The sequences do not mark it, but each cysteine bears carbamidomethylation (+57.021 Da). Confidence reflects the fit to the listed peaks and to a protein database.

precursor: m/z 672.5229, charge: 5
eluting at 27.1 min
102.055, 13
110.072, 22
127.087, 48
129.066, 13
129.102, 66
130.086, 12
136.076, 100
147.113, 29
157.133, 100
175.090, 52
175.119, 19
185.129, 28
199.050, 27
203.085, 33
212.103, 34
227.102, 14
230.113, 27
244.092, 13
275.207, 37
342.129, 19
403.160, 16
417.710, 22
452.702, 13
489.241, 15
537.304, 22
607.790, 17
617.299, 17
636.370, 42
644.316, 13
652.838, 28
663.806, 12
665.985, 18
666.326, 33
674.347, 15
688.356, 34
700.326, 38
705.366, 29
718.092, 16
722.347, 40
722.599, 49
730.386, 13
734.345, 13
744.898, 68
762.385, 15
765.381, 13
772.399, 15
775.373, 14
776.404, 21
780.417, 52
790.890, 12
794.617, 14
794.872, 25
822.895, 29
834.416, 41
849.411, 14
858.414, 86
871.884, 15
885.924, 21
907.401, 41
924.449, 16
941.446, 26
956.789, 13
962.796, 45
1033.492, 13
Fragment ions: 147.113 -> y1 +K, 275.207 -> y2 +K, 537.304 -> y4 +FD, 636.370 -> y5 +V, 185.129 -> b2 +AI, 744.898 -> b15²⁺, 780.417 -> b16²⁺ +A, 129.102 -> y1-H2O, 130.086 -> y1-NH3, 157.133 -> a2, 342.129 -> internal PED, 102.055 -> imm E
Shortlist:
1. AITQGNKAPARPAPDAPEDTGDSDEW(diox)VFDKK [very weak]
Measured neutral mass: 3357.578 Da

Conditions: Sample: Homo sapiens. Experimental condition: material: right atrium biopsy; clinical group: mitral valve regurgitation; fraction: 10. Proteins were proteolysed with trypsin. Acquisition: HCD on Q Exactive.